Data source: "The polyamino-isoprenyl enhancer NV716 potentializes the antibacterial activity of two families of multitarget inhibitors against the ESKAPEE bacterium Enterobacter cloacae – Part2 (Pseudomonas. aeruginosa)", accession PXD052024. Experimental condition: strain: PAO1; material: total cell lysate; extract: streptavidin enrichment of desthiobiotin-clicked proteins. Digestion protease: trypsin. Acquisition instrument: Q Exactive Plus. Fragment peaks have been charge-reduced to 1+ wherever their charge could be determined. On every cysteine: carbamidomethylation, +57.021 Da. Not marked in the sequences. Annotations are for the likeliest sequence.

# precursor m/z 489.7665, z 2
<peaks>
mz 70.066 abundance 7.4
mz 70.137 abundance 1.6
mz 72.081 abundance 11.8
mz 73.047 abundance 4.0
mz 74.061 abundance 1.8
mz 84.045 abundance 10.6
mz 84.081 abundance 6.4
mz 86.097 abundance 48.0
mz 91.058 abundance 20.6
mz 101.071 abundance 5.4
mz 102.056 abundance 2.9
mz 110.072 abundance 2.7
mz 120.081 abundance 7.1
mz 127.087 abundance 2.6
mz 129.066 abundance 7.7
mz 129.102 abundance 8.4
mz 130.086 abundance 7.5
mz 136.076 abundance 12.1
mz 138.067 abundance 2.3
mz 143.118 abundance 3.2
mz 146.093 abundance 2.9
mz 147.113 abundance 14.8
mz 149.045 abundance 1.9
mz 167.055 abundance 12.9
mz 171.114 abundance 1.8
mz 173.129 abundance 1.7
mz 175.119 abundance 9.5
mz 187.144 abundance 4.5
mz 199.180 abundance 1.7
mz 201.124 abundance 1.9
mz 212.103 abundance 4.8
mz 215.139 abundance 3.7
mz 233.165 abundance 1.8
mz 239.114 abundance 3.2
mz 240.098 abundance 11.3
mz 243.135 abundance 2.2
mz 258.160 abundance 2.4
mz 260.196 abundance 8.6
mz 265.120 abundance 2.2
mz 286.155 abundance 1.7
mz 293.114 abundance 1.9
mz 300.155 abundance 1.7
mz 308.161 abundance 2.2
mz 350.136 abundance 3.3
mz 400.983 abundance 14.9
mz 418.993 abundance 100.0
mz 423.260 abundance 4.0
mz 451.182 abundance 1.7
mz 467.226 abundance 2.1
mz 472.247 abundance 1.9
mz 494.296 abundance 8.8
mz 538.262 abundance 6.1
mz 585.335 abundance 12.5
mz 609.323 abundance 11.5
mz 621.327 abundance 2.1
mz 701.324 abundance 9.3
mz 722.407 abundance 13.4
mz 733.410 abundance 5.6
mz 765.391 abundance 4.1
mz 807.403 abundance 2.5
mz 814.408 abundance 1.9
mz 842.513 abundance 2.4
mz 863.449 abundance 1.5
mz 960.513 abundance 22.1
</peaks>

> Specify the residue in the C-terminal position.
Lysine [K].

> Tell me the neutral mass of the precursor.
977.518 Da = 2 × (m/z − 1.00728).

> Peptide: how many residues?
It has 8 residues.

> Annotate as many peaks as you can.
y1 +K = 147.113, y2 +L = 260.196, y3 +Y = 423.260, y4 +A = 494.296, y5 +D = 609.323, y6 +L = 722.407, y1-18 = 129.102, y1-17 = 130.086, b2-18 = 239.114, b2-17 = 240.098, b4-18 = 467.226, b5-18 = 538.262, b6-18 = 701.324, b7-18 = 814.408, a1 = 101.071, int. LDA = 300.155, int. DAY = 350.136, imm(Q-17) = 84.045, imm(K-17) = 84.081, imm(L/I) = 86.097, imm(Y) = 136.076

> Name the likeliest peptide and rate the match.
QQLDAYLK
ID confidence: near certain, 99%

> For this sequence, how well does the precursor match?
Expected m/z 489.7664; deviation +0.3 ppm.

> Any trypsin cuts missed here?
The peptide contains none.

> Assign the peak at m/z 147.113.
At m/z 147.113 the ion is y1, which denotes the last residue (K), charge 1+.

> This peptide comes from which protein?
Citrate synthase (prpC, A0A077JPT6), residues 64 to 71; the same sequence is also encoded elsewhere (other genes: 1).